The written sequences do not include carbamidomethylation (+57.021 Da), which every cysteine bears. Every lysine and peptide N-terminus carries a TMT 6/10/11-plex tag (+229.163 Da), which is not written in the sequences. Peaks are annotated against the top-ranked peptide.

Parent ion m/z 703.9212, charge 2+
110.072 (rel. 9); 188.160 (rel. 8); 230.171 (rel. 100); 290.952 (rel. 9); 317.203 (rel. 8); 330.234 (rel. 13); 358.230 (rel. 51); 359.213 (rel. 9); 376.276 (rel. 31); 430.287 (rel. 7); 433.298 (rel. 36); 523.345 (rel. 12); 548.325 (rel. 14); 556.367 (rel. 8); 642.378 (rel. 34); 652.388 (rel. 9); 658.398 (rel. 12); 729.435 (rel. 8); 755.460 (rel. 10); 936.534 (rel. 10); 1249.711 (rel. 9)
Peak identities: 376.28 = y1 +K, 523.35 = y2 +F, 652.39 = y3 +E, 936.53 = y6 +GNI, 358.23 = b1 +Q, 642.38 = b4 +LGN, 755.46 = b5 +I, 330.23 = a1, 230.17 = whole tag
Possible peptides:
#1 QLGNIEFK (almost certain)
PTMs: only the fixed ones
Chemical formula: C59[13C]8H109N13[15N]2O17
Explained intensity: 66%
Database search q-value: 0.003
Precursor neutral mass: 1405.828 Da
Specificity: one end was not made by the enzyme
Residues the ladder does not order: G3-N4

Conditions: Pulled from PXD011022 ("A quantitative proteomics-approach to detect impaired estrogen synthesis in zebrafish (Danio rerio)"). Sample: Danio rerio. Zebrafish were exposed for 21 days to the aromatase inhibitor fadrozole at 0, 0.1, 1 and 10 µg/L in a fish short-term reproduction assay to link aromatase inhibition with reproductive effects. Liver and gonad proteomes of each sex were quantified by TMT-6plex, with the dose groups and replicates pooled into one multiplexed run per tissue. Proteolysis: trypsin. The instrument in this experiment was Q Exactive.